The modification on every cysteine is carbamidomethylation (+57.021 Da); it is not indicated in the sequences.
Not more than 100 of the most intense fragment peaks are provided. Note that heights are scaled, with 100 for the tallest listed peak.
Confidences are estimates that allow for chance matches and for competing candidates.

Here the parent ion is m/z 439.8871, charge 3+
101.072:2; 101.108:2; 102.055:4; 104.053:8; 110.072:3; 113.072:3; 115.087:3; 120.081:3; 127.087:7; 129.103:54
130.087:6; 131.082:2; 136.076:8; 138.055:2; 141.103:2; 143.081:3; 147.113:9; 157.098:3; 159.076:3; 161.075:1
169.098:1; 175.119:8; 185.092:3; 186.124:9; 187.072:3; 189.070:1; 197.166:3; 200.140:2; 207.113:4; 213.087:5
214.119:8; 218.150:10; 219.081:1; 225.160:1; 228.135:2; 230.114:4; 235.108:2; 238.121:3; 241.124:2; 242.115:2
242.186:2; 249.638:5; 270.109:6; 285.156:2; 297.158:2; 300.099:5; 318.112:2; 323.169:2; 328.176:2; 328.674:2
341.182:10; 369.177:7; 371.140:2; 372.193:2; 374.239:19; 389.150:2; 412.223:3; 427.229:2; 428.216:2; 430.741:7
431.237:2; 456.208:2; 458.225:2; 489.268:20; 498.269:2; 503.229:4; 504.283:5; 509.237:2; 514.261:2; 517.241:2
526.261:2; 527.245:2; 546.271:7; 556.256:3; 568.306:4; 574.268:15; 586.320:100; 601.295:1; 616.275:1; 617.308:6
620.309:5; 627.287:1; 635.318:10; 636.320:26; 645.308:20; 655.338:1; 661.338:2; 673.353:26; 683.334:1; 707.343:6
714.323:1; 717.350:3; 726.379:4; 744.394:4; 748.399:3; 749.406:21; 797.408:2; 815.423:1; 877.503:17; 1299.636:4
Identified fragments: 147.113: y1, 218.150: y2, 374.239: y4, 489.268: y5, 586.320: y6, 673.353: y7, 744.394: y8, 815.423: y9, 186.124: b2, 372.193: b4, 503.229: b5, 574.268: b6, 645.308: b7, 129.103: y1-H2O, 130.087: y1-NH3, 200.140: y2-H2O, 568.306: y6-H2O, 655.338: y7-H2O, 328.176: y7-H2O++, 726.379: y8-H2O, 797.408: y9-H2O, 169.098: b2-NH3, 297.158: b3-H2O, 556.256: b6-H2O, 627.287: b7-H2O, 714.323: b8-H2O, 546.271: a6, 617.308: a7, 115.087: int. AA-CO, 131.082: int. AS-CO, 143.081: int. AA, 157.098: int. GV, 159.076: int. AS, 161.075: int. GM-CO, 185.092: int. SP, 187.072: int. EG, 189.070: int. GM, 213.087: int. PD, 228.135: int. GVA, 230.114: int. AAS, 270.109: int. PDG, 300.099: int. EGM-H2O, 318.112: int. EGM, 369.177: int. PDGV, 389.150: int. EGMA, 101.108: immonium K, 102.055: immonium E, 104.053: immonium M
Ranked matches:
#1 GKEGMAASPDGVAK (prob. 0.99)
Formula: C54H92N16O20S; Calculated mass: 1316.6395 Da; Matched intensity: 64%; Backbone bonds with an ion: 10 of 13; Precursor neutral mass: 1316.639 Da; Order not fixed by the main ion series: G1-K2, E3-G4, G11-V12

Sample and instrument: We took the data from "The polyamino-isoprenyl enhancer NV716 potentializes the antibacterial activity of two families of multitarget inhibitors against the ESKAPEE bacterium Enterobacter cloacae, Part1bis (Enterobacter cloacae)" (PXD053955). Species of origin: Enterobacter cloacae. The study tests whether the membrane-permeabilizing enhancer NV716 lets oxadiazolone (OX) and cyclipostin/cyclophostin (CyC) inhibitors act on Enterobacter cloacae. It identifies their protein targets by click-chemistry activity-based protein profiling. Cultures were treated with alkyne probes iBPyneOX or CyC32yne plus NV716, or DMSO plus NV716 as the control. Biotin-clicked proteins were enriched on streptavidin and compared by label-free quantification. Sample conditions: strain: ATCC 23355; material: cell lysate; extract: streptavidin enrichment of click-labelled proteins. The protease used was trypsin. Data acquired on Q Exactive Plus. These are deconvoluted peaks, so an ion of higher charge, the precursor included, can appear at its 1+ m/z.